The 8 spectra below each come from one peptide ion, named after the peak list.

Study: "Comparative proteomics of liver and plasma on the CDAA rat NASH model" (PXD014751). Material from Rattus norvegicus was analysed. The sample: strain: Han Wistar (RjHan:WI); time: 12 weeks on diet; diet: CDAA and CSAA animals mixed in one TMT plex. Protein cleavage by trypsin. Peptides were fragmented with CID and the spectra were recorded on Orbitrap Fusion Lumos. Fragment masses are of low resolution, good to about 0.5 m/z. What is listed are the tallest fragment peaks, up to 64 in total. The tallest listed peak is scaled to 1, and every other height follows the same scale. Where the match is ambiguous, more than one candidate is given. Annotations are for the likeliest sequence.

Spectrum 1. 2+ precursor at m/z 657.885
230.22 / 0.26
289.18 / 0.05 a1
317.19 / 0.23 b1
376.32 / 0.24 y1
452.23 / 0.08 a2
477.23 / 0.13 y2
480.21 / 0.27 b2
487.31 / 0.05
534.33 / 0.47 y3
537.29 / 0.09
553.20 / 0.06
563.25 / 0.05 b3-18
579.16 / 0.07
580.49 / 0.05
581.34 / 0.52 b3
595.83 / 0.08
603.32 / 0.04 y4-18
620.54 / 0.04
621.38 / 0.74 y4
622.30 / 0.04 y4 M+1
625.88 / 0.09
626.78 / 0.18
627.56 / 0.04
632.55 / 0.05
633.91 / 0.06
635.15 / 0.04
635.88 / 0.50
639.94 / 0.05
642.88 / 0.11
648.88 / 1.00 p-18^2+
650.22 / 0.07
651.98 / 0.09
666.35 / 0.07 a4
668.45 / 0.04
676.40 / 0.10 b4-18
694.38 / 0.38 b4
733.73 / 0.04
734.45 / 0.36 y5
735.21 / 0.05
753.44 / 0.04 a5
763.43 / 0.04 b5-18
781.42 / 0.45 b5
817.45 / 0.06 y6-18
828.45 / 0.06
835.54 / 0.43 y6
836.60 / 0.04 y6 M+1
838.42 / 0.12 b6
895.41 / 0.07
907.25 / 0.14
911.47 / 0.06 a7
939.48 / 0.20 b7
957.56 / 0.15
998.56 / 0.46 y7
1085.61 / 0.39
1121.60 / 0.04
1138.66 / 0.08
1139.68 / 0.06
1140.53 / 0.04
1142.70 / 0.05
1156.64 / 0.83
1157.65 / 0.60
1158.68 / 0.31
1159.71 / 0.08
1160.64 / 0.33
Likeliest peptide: (tmt)-SYTLSGTK(tmt) (secure)
Calculated monoisotopic mass: 1313.7597 Da | Bonds covered: 7 of 7 | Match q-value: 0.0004 | Source protein: Glutaryl-CoA dehydrogenase, mitochondrial (Gcdh, A6IY64)

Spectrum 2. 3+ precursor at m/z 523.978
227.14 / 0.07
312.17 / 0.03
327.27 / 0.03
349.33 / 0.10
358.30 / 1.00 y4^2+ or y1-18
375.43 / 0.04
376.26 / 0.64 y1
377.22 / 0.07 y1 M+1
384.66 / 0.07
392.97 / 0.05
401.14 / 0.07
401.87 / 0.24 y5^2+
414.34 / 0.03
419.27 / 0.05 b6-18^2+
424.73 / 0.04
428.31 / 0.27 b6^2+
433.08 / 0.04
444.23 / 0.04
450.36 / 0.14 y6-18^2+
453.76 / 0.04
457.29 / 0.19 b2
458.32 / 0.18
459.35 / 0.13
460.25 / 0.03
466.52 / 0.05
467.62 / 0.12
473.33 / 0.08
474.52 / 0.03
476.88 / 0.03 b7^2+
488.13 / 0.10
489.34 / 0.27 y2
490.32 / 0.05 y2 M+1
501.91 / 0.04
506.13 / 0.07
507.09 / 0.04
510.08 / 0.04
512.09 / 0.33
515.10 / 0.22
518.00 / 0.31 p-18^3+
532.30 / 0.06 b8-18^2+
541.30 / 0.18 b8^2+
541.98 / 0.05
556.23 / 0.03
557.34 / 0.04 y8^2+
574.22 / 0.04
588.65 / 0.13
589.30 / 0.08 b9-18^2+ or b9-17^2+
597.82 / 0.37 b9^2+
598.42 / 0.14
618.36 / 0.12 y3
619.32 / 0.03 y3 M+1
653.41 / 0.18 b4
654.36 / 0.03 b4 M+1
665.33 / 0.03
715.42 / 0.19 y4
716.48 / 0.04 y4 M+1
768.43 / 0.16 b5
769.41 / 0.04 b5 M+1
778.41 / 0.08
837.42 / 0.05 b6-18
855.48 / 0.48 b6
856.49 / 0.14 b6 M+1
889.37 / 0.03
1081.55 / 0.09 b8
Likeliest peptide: (tmt)-NIPVDSPELK(tmt) (secure)
Calculated monoisotopic mass: 1568.9180 Da | Bonds covered: 7 of 9 | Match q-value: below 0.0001

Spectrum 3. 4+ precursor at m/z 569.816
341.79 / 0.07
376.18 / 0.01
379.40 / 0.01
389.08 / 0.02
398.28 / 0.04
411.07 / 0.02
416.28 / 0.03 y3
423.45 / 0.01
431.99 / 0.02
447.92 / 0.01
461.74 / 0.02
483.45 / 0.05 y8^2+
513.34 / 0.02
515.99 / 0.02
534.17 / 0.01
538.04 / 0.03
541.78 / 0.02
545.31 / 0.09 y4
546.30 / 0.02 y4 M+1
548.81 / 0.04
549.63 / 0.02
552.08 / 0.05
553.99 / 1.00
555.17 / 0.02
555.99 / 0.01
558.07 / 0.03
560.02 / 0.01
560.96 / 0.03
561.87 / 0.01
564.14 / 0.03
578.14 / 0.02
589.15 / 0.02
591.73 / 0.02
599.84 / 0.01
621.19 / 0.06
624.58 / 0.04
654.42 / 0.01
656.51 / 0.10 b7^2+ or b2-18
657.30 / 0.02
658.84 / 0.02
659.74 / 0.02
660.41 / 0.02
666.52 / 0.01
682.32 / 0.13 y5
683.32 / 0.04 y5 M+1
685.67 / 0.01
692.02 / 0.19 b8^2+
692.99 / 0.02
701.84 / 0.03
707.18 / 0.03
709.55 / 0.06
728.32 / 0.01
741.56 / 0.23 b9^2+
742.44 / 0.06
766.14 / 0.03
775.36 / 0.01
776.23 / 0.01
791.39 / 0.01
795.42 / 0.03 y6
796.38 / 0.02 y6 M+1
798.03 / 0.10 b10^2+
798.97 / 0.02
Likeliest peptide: (tmt)-SK(tmt)M(ox)PYTEAVIHEIQR (secure)
Calculated monoisotopic mass: 2275.2400 Da | Bonds covered: 6 of 14 | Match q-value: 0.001

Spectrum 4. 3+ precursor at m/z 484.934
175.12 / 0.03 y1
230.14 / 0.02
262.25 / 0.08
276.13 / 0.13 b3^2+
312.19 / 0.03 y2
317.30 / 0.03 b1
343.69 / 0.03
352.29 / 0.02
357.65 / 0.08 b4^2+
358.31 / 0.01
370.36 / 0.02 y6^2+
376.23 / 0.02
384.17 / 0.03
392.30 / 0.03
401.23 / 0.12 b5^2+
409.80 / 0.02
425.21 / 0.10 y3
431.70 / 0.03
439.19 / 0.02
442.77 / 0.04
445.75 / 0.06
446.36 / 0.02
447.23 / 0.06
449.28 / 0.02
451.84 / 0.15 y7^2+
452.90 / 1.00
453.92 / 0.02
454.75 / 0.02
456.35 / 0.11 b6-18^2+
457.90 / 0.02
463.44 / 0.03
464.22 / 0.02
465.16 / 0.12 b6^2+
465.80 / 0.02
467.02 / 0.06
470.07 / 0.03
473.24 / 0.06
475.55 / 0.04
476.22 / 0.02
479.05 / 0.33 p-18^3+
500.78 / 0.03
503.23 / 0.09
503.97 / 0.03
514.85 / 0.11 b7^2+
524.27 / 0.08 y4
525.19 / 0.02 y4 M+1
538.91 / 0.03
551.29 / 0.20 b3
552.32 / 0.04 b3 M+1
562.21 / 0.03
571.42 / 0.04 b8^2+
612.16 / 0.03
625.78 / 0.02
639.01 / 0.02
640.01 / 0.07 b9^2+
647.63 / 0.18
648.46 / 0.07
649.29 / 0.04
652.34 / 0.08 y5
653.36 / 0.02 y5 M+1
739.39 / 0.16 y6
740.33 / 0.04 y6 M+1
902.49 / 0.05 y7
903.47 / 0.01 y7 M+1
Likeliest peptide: (tmt)-SPHYSQVIHR (secure)
Calculated monoisotopic mass: 1451.7836 Da | Bonds covered: 8 of 9 | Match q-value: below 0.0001 | Source protein: Methanethiol oxidase (Selenbp1, Q8VIF7)

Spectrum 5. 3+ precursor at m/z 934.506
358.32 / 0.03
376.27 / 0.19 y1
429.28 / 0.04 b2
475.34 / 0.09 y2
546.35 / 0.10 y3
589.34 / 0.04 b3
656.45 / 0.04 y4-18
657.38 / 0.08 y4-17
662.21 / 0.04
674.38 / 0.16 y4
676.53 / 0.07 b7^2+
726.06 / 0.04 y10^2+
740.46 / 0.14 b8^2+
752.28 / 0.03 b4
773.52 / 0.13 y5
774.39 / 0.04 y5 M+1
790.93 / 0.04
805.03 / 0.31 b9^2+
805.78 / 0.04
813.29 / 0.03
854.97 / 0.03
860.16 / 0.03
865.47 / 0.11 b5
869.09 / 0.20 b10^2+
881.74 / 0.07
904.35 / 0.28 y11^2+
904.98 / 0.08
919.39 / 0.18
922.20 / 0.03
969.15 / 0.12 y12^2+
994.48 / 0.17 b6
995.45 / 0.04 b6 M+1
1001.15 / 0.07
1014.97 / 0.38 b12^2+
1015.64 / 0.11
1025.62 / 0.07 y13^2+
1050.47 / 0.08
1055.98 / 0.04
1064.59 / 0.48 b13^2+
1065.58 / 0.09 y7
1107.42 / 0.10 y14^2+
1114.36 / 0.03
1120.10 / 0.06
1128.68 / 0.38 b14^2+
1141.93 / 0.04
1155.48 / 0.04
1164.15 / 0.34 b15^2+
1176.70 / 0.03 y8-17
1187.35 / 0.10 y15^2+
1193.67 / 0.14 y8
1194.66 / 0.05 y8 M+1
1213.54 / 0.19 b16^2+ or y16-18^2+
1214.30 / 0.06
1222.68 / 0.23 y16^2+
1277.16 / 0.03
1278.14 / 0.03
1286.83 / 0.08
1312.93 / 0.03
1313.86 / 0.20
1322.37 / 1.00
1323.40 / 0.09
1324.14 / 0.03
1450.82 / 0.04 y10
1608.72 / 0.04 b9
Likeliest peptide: (tmt)-QAC(cam)YIEK(tmt)QEQEYVQAVK(tmt) (secure)
Calculated monoisotopic mass: 2800.5038 Da | Bonds covered: 15 of 16 | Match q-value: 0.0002 | Source protein: Annexin A1 (Anxa1, P07150)

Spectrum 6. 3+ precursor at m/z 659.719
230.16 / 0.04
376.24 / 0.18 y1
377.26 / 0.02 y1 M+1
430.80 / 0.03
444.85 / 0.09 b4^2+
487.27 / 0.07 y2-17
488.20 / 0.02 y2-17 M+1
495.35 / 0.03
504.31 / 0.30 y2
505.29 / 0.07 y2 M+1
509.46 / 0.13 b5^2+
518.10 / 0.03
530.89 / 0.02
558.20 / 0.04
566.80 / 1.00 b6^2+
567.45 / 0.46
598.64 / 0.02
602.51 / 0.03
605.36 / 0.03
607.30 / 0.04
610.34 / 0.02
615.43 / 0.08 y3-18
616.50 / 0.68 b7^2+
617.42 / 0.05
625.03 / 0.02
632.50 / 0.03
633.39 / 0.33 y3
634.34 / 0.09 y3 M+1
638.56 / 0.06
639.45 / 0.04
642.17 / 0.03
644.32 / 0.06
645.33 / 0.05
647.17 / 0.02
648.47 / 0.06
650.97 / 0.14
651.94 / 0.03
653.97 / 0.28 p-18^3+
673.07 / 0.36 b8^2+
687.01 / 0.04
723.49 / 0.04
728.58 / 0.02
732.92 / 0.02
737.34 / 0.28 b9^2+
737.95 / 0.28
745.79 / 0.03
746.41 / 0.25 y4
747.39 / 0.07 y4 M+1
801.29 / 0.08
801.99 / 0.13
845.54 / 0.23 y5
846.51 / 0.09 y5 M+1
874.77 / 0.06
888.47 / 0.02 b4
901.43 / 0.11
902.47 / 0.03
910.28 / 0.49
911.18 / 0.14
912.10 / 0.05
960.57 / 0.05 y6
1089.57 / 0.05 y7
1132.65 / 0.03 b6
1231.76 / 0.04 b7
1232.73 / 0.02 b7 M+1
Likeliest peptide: (tmt)-K(tmt)ATEEDVLEQK(tmt) (secure)
Calculated monoisotopic mass: 1976.1399 Da | Bonds covered: 7 of 10 | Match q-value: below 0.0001

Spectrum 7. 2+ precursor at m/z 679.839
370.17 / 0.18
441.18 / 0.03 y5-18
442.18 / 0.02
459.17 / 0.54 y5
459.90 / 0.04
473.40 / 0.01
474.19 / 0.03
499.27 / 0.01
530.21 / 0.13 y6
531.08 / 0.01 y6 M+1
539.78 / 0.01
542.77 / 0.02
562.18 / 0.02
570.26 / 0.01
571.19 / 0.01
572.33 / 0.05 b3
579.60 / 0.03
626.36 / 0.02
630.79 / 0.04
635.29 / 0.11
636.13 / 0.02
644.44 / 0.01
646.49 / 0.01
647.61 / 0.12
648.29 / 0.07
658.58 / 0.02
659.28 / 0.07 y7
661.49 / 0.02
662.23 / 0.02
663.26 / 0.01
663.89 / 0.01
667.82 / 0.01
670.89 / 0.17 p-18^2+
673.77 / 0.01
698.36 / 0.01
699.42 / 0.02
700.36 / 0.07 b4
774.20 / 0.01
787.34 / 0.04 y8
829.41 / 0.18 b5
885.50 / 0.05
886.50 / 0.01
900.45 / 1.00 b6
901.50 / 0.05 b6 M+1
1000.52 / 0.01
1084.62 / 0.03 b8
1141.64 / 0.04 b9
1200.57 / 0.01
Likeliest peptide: (tmt)-DQVQEAPSGQA (secure)
Calculated monoisotopic mass: 1357.6677 Da | Bonds covered: 6 of 10 | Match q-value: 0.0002

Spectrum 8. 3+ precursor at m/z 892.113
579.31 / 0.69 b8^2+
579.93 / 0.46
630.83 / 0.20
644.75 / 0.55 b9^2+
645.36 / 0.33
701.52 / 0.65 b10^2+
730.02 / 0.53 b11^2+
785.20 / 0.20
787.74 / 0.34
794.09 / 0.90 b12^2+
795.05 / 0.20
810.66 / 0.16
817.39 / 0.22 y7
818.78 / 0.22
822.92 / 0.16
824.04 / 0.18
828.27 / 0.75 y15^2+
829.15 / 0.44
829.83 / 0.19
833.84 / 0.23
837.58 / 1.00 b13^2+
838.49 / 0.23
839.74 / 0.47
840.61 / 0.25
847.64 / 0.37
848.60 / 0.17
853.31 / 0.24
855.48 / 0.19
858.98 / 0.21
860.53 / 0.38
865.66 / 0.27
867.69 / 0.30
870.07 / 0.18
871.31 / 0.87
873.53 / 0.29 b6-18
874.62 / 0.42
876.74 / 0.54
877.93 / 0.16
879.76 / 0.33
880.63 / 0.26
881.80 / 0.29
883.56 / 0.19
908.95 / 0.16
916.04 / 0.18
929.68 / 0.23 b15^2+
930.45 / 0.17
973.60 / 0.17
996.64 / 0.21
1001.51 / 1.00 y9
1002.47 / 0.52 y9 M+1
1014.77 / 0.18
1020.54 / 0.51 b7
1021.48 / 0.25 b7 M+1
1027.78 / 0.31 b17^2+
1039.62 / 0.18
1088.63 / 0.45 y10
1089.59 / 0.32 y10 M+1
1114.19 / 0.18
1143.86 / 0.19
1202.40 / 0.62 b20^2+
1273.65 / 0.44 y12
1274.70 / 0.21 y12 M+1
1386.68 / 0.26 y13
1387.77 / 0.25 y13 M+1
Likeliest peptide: (tmt)-GFPC(cam)SLEHMLGQSPSPVSYVPR (probable)
Calculated monoisotopic mass: 2673.3246 Da | Bonds covered: 10 of 21 | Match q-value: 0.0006